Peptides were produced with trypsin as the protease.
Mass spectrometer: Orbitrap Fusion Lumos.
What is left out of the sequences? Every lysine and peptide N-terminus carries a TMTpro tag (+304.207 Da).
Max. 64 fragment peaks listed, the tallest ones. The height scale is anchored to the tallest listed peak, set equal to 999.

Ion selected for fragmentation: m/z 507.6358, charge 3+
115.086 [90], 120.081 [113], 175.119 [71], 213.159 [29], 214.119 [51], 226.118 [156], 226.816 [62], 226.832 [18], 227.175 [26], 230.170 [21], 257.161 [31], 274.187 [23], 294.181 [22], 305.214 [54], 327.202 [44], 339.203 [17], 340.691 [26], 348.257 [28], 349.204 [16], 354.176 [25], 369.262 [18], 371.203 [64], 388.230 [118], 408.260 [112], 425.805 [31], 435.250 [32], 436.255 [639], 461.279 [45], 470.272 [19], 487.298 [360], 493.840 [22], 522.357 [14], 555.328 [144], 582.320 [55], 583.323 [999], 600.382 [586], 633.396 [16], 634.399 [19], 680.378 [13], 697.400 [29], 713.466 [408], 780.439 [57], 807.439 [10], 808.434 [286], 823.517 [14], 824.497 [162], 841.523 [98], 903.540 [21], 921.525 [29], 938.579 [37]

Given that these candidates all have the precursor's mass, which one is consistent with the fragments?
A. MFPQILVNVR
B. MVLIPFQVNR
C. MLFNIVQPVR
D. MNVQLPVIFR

Option A. The b and y ions that match come to 13 for A, 3 for B, 3 for C and 2 for D.

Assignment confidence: confident
Peak annotations: 175.12 is y1, 274.19 is y2, 388.23 is y3, 487.30 is y4, 600.38 is y5, 713.47 is y6, 841.52 is y7, 938.58 is y8, 436.26 is b1, 583.32 is b2, 680.38 is b3, 808.43 is b4, 921.53 is b5, 257.16 is y2-NH3, 371.20 is y3-NH3, 470.27 is y4-NH3, 824.50 is y7-NH3, 461.28 is y8-NH3++, 408.26 is a1, 555.33 is a2, 780.44 is a4, 213.16 is internal-LV, 214.12 is internal-VN, 226.12 is internal-PQ, 227.18 is internal-IL, 327.20 is internal-LVN, 339.20 is internal-PQI, 120.08 is immonium F, 305.21 is tag ion